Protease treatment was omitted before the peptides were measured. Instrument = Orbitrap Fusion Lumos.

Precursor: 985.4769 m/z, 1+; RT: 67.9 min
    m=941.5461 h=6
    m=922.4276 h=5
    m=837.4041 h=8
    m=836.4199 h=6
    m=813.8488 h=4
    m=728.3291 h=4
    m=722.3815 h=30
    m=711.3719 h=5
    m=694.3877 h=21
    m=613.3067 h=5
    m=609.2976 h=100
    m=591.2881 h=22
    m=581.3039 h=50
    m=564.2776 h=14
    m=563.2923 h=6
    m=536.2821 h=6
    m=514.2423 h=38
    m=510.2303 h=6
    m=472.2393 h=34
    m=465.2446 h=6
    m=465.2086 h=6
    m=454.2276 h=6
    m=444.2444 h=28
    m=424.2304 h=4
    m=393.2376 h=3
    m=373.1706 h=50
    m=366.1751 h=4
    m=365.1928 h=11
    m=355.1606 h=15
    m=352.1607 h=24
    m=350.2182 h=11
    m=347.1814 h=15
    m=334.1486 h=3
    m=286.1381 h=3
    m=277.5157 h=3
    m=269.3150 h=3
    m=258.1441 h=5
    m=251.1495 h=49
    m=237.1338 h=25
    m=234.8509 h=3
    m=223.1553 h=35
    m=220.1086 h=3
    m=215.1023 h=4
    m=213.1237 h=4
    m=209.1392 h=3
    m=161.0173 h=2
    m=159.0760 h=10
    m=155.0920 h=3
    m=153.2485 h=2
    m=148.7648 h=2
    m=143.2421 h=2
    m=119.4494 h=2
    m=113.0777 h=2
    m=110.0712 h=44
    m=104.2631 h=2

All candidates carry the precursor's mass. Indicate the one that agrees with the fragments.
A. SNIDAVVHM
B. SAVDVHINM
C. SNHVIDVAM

B, peptide SAVDVHINM.

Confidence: confident
Matched peaks: 609.2976 b6 | 581.3039 a6 | 373.1706 b4 | 251.1495 internal-HI | 110.0712 imm. H | 514.2423 y4 | 223.1553 internal-HI-CO | 472.2393 b5 | 722.3815 b7 | 444.2444 a5 | 237.1338 internal-VH | 352.1607 internal-DVH | 591.2881 b6-H2O | 694.3877 a7 | 355.1606 b4-H2O | 365.1928 internal-HIN | 350.2182 internal-VHI | 159.0760 b2 | 465.2446 internal-DVHI | 454.2276 b5-H2O | 836.4199 b8 | 613.3067 y5 | 258.1441 b3 | 215.1023 internal-VD | 286.1381 internal-AVD | 209.1392 internal-VH-CO